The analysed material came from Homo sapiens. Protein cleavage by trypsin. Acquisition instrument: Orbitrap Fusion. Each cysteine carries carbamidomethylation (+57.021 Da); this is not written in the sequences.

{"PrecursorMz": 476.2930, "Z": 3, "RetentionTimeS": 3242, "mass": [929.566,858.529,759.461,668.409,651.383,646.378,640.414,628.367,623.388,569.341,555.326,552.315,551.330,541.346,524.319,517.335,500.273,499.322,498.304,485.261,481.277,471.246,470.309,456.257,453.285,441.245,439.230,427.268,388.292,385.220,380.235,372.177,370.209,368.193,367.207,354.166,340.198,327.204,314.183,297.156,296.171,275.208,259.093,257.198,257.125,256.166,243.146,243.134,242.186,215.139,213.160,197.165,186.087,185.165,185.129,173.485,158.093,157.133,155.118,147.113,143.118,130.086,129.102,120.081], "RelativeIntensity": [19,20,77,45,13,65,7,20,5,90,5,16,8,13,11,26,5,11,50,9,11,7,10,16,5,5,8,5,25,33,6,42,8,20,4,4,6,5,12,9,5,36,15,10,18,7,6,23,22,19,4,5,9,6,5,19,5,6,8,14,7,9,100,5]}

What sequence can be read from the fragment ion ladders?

At charge 3+, a precursor m/z of 476.2930 gives a neutral mass of 1425.857 Da.

Here is the y series, read from the C-terminus and starting from water plus a proton (19.018):
y1 147.113: +128.095 = K
y2 275.208: +128.095 = K
y3 388.292: +113.084 = L/I
y4 517.335: +129.043 = E
y5 646.378: +129.043 = E
y6 759.461: +113.083 = L/I
y7 858.529: +99.068 = V
y8 929.566: +71.037 = A
Mass difference, last y ion to MH+: 497.30 = a stretch that the mass alone does not identify

Stepping through the b ions from the N-terminus, beginning from a proton (1.007):
b2 243.146: +242.139 = a mass that would fit E + L/I, or K + N
b3 314.183: +71.037 = A
b4 385.220: +71.037 = A
b5 498.304: +113.084 = L/I
b6 569.341: +71.037 = A
b7 668.409: +99.068 = V

These singly charged ions give only part of the sequence: [gap 242.139]AALAVLEELKK. Mass does not tell L from I, so L stands for either.

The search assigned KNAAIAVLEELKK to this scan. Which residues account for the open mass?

KN accounts for the 242.139 gap (calc. 242.138).
Whole peptide: calculated 1425.856 Da, measured 1425.857.

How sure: 0.99
Peak identities:
129.102  y1-18
130.086  y1-17
147.113  y1
157.133  internal-AI-28
158.093  internal-NA-28
185.129  internal-AI
185.165  internal-VL-28
186.087  internal-NA
213.160  internal-VL
215.139  internal-LE-28
242.186  internal-LK
243.134  internal-LE
243.146  b2
256.166  internal-AAI
257.125  internal-NAA
257.198  y2-18
259.093  internal-EE
275.208  y2
296.171  b3-18
297.156  b3-17
314.183  b3
327.204  internal-AAIA
354.166  internal-LEE-18
367.207  b4-18
368.193  b4-17
370.209  internal-NAAI
372.177  internal-LEE
380.235  y6^2
385.220  b4
388.292  y3
470.309  a5
471.246  internal-VLEE
481.277  b5-17
485.261  internal-LEEL
498.304  b5
499.322  y4-18
500.273  internal-EELK
517.335  y4
541.346  a6
551.330  b6-18
552.315  b6-17
569.341  b6
628.367  y5-18
640.414  a7
646.378  y5
651.383  b7-17
668.409  b7
759.461  y6
858.529  y7
929.566  y8